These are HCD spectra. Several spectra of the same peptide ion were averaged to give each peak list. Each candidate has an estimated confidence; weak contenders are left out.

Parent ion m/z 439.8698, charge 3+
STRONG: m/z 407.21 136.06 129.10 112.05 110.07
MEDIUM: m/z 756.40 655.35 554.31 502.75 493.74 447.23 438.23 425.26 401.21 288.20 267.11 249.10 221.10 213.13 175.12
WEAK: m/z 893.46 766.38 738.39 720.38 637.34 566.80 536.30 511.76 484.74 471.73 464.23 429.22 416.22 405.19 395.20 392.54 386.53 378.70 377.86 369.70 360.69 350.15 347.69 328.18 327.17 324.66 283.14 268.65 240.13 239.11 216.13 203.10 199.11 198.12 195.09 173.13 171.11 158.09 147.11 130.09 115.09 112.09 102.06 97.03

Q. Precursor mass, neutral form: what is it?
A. M = (m/z − 1.00728) × 3 = 1316.588 Da.

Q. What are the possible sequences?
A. {"S(+79.97)KEHTTEHLR": 0.95}

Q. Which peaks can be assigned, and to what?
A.
102.06,Imm-E
110.07,Imm-H
112.09,Imm-R-NH3
158.09,y_1-NH3
175.12,y_1
198.12,b_2-H3PO4
203.10,int. TT
213.13,y_3++
221.10,int. HT-H2O
239.11,int. HT
249.10,int. EH-H2O
267.11,int. EH
268.65,y_4-H2O++
283.14,b_5-H3PO4++
288.20,y_2
327.17,b_3-H3PO4
328.18,y_5++
369.70,y_6-H2O++
378.70,y_6++
395.20,int. KEH
407.21,p-H3PO4+++
425.26,y_3
438.23,y_7-H2O++
447.23,y_7++
464.23,b_4-H3PO4
502.75,y_8-H2O++
511.76,y_8++
536.30,y_4-H2O
554.31,y_4
566.80,y_9-H2O++
637.34,y_5-H2O
655.35,y_5
738.39,y_6-H2O
756.40,y_6
893.46,y_7

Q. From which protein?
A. Uncharacterized protein YqjD (yqjD, P64581), residues 2 to 11.

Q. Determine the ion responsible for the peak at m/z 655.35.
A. At m/z 655.35 the ion is y_5, which denotes the last 5 residues (TEHLR), charge 1+.

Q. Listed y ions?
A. y1, y2, y3, y4, y5, y6, y7 and y8.